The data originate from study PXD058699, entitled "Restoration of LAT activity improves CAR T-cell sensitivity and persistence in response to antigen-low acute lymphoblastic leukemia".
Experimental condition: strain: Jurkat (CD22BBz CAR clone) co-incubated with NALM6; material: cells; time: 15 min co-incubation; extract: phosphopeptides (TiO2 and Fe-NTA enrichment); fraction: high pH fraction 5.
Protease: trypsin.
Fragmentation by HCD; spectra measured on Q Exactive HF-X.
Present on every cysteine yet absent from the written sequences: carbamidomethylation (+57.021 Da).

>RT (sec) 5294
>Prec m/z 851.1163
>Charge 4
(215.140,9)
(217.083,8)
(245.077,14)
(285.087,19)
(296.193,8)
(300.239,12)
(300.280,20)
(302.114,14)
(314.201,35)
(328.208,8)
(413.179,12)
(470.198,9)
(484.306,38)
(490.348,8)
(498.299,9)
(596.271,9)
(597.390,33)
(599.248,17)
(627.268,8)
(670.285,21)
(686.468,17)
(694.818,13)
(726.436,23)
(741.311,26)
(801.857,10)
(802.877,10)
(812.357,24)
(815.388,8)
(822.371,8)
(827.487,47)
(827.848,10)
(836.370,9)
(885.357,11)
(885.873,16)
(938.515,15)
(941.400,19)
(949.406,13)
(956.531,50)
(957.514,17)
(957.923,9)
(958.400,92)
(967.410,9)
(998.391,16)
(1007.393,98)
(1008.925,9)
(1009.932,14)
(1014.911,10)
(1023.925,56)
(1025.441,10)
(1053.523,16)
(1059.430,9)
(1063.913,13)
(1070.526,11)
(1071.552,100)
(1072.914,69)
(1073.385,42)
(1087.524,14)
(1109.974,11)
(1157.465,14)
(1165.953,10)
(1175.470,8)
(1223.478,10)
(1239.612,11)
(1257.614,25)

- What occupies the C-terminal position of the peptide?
  It is lysine (K).

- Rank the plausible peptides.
  SSTHGEAAAETDS(ph)R(+6)PADEDMWDETELGLYK(+4) (0.85); or SSTHGEAAAET(ph)DSR(+6)PADEDMWDETELGLYK(+4) (0.15)
The doubt is over which residue is modified.

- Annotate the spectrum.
  314.201 is y2 +YK(+4), 484.306 is y4 +GL, 597.390 is y5 +L, 726.436 is y6 +E, 827.487 is y7 +T, 956.531 is y8 +E, 1071.552 is y9 +D, 1257.614 is y10 +W, 413.179 is b4, 470.198 is b5 +G, 599.248 is b6 +E, 670.285 is b7 +A, 741.311 is b8 +A, 812.357 is b9 +A, 941.400 is b10 +E, 1157.465 is b12 +TD, 827.848 is b16(2+), 885.357 is b17(2+) +D, 1007.393 is b19(2+) +ED, 1072.914 is b20(2+) +M, 1165.953 is b21(2+) +W, 1223.478 is b22(2+) +D, 296.193 is y2-H2O, 938.515 is y8-H2O, 1053.523 is y9-H2O, 1239.612 is y10-H2O, 694.818 is b14-H3PO4(2+), 836.370 is b17-H3PO4(2+), 958.400 is b19-H3PO4(2+), 998.391 is b19-H2O(2+), 1023.925 is b20-H3PO4(2+), 1063.913 is b20-H2O(2+), 217.083 is int. TD, 245.077 is int. DE, 302.114 is int. WD

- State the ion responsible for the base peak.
  Peak at m/z 1071.552, assigned y9: the last 9 residues (DETELGLYK), charge 1+.

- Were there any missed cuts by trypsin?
  Count: 0.

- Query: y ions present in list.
  y2, y4, y5, y6, y7, y8, y9 and y10.